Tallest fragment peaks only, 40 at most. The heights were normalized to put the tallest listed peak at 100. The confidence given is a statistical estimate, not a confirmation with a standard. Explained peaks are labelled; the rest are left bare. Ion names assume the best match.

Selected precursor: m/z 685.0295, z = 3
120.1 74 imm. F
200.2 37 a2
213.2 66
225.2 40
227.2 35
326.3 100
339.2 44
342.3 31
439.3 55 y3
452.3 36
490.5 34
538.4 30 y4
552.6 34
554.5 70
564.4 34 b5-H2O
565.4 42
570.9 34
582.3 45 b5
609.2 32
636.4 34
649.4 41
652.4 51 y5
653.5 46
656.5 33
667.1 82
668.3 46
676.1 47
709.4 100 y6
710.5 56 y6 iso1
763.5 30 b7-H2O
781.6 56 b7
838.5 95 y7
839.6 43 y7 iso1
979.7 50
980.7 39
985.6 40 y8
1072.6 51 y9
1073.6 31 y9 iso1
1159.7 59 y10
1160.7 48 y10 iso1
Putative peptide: QVQLLAQLSSFEGNVYTR
Reliability: near certain, 99%
PTMs: none | Calculated mass: 2052.0640 Da | Error: +1.3 ppm | Bonds covered: 10 of 17 | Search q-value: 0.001 | Protein match: Apicomplexan specific, related protein (TGME49_223790, S8G5H2) | Position in protein: 363-380 | Taxon: Toxoplasma gondii | Order not shown by the fragments: Q1-L5, A6-Q7, Y16-R18

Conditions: organism=Toxoplasma gondii. Cryo-EM structures of the Toxoplasma gondii conoid complexes were determined and conoid proteins identified. Proteomics of isolated conoid preparations (gel-separated, pooled sections) supported protein identification; a single run is deposited. Peptides were produced with trypsin as the protease. The instrument used was Orbitrap Eclipse. Fragment m/z values are accurate only to about 0.5.